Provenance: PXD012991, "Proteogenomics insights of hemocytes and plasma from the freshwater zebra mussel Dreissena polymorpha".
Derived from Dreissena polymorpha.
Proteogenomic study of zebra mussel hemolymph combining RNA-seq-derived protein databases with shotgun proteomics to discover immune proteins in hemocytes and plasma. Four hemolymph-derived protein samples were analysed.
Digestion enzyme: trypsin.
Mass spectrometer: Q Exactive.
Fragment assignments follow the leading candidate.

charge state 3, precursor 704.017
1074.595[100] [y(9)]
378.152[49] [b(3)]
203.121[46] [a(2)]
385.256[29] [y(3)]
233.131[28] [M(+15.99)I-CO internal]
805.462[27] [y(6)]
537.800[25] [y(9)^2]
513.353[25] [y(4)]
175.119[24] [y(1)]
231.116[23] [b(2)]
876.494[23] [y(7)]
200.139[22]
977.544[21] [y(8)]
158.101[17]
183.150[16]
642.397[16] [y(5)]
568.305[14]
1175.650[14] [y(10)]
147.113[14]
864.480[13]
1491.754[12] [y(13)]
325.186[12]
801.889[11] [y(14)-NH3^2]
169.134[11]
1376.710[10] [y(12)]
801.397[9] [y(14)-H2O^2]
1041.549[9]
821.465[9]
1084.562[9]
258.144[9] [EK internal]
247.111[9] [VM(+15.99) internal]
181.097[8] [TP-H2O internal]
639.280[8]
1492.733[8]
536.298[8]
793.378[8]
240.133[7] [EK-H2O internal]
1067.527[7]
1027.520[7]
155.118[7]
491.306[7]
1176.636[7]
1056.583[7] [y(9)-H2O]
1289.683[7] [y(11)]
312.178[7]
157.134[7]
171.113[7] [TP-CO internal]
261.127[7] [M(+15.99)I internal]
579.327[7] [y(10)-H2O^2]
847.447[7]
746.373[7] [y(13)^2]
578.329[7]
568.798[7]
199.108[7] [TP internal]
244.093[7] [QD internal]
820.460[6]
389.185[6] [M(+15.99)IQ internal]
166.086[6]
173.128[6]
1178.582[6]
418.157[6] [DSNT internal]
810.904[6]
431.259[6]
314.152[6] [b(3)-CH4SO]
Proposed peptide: MVM(+15.99)IQDSNTPTAYEKPLR
Match probability: 70%
Close rivals: M(+15.99)VMIQDSNTPTAYEKPLR 25%